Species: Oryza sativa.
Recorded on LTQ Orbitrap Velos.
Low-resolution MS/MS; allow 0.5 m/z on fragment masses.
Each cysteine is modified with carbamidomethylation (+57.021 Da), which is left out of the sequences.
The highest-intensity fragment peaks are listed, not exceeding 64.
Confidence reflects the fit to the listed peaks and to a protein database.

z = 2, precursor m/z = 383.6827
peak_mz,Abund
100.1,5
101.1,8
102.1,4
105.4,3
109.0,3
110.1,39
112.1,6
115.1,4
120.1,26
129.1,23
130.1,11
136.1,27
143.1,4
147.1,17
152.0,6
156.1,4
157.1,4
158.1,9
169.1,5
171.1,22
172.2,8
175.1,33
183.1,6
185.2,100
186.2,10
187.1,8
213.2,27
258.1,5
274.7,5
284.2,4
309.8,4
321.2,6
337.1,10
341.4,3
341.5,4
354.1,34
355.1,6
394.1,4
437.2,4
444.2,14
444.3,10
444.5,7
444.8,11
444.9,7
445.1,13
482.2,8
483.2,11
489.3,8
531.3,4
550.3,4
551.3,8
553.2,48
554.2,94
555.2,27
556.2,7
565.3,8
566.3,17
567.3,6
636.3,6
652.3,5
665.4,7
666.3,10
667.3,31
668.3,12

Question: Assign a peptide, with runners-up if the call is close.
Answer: NVAKS(ph)AP
Match probability: 98%
Other candidates: none found

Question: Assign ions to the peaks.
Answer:
  354.1 y3
  553.2 y5
  652.3 y6
  169.1 y2-H2O
  554.2 y6-H3PO4
  482.2 y4 or b5-H3PO4
  355.1 y3 isotope
  555.2 y6-H3PO4 isotope

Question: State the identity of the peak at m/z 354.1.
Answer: The signal at m/z 354.1 corresponds to y3, namely the last 3 residues (SAP), charge 1+.

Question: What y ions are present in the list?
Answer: y3, y5 and y6.